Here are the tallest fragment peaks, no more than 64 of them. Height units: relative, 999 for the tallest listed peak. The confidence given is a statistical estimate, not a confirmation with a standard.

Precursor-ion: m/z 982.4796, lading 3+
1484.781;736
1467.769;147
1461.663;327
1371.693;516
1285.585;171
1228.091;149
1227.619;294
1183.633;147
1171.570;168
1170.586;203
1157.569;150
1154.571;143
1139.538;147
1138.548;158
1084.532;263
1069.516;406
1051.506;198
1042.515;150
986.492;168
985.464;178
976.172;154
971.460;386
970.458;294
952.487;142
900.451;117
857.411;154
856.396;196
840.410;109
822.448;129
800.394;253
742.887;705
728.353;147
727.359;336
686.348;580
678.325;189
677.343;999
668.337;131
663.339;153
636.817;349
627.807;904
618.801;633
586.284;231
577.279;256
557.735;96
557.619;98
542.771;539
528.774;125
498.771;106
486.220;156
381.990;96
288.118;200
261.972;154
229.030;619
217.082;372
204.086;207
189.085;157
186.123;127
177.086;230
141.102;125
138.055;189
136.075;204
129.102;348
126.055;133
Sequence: KEHEYLGNLSTVLPTEGTLQENVSEAS
Confidence: high
Other candidates: nothing close
Modifications: none; Elemental formula: C126H201N33O48; Bonds covered: 11 of 26; Protein match: Reticulon-4 (RTN4, Q9NQC3); Protein positions: 247-273; Measured neutral mass: 2944.417 Da
Ion assignments: y2 = 177.086, y14 = 1461.663, b6 = 800.394, b7 = 857.411, b8 = 971.460, b9 = 1084.532, b9²⁺ = 542.771, b10 = 1171.570, b10²⁺ = 586.284, b11²⁺ = 636.817, b12 = 1371.693, b12²⁺ = 686.348, b13 = 1484.781, b13²⁺ = 742.887, b21²⁺ = 1170.586, b22²⁺ = 1227.619, y3-H2O = 288.118, b10-H2O²⁺ = 577.279, b11-H2O²⁺ = 627.807, b12-H2O²⁺ = 677.343, b13-NH3 = 1467.769, internal ST = 189.085, internal SE = 217.082, internal PTEGT = 486.220, imm(Y) = 136.075

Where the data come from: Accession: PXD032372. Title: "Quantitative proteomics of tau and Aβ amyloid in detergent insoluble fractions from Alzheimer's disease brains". Sample origin: Homo sapiens. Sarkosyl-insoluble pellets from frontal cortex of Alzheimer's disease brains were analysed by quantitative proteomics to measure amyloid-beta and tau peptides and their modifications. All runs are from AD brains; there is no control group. Experimental condition: material: frontal cortex; clinical group: Alzheimer's disease. The protease here was Lys-N. Spectra were recorded on Orbitrap Eclipse using HCD fragmentation.